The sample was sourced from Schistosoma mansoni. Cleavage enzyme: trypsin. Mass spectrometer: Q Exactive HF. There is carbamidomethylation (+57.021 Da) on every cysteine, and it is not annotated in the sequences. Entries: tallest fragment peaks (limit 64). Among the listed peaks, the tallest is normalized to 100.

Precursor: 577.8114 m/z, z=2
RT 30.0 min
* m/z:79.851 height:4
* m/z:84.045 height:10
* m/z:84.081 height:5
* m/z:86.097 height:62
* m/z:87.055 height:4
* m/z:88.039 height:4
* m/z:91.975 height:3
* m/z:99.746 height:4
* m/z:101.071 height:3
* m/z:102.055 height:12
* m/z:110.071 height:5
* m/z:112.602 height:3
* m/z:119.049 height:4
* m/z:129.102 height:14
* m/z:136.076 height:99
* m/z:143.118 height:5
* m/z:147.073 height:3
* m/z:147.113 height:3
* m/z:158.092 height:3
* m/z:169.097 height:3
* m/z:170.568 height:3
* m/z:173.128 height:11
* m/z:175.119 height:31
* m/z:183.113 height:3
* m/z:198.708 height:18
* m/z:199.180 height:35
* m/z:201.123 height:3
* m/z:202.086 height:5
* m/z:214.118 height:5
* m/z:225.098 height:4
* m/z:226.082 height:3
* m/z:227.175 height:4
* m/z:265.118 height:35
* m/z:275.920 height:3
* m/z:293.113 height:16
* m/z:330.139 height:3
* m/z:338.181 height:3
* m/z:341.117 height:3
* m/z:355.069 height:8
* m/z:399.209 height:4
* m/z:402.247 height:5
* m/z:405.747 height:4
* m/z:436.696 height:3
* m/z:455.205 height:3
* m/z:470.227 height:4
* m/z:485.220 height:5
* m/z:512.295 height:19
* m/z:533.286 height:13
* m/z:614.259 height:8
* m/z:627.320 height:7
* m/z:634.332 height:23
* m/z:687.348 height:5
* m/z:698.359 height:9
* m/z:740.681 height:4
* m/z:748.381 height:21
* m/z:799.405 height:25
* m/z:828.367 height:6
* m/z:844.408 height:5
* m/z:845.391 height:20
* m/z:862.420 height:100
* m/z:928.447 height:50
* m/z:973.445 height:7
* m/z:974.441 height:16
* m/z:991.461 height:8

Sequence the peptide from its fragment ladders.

The precursor at m/z 577.8114, charge 2+, has a neutral mass of 1153.608 Da.

y series (read from the C-terminus; start 19.018, water plus a proton):
y1 175.119: +156.101 = R
y3 399.209: +224.090 = possibly H + S
y4 512.295: +113.086 = L/I
y5 627.320: +115.025 = D
y6 698.359: +71.039 = A
y7 799.405: +101.046 = T
y8 928.447: +129.042 = E
Step from the last y ion to MH+: 226.17 = maybe L/I + L/I

From these steps alone: [226.17 Da]ETADL[224.090 Da]R. Any L could be I.

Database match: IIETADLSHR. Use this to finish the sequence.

226.17 = II (calculated 226.168)
224.090 = SH (calculated 224.091)
Calculated mass 1153.609 Da; observed 1153.608 Da.

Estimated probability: 0.99
Peaks accounted for:
ion	m/z
imm(E-H2O)	84.045
imm(L/I)	86.097
imm(D)	88.039
imm(E)	102.055
imm(H)	110.071
y1-NH3	158.092
y1	175.119
a2	199.180
b2	227.175
internal-LSH	338.181
y3	399.209
y4	512.295
y5	627.320
y6	698.359
y7	799.405
y8	928.447
Likely interfering peptide: YENNTMNIR [z=2] - b2 293.113, y3 402.247, y4 533.286, y5 634.332, y6 748.381, y7 862.420, y8 991.461